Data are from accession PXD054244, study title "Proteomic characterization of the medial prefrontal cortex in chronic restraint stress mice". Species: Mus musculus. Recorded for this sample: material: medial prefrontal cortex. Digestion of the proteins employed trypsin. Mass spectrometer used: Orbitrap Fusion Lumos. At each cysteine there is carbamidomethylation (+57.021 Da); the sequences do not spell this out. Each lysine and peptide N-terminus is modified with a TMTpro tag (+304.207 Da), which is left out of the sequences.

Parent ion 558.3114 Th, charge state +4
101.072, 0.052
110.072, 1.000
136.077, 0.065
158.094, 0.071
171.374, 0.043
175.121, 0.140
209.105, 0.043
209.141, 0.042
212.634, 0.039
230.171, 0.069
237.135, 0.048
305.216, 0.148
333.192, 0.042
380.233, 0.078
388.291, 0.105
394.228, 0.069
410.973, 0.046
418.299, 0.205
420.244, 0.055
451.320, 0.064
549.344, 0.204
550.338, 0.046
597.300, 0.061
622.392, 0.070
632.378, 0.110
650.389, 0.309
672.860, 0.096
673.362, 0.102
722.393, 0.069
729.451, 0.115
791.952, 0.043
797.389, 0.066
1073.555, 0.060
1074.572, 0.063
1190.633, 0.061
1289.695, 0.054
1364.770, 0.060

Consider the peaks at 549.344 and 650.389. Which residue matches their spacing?
The peaks are 101.045 apart, matching threonine (T) with residue mass 101.048.

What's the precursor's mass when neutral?
Applying (m/z − 1.00728) × 4 yields 2229.216 Da.

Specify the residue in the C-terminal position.
R = arginine.

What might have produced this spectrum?
LMTHVDKAEGTTYR
ID confidence: 99%
Next best: none

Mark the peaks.
110.07 = imm H | 136.08 = imm Y | 158.09 = y1-NH3 | 175.12 = y1 | 209.14 = int(HV-CO) | 237.14 = int(HV) | 305.22 = tag ion | 394.23 = b4²⁺ | 418.30 = b1 | 549.34 = b2 | 597.30 = y5 | 622.39 = a3 | 632.38 = b3-H2O | 650.39 = b3 | 672.86 = y9²⁺ | 673.36 = y9²⁺ M+1 | 722.39 = y10²⁺ | 797.39 = y7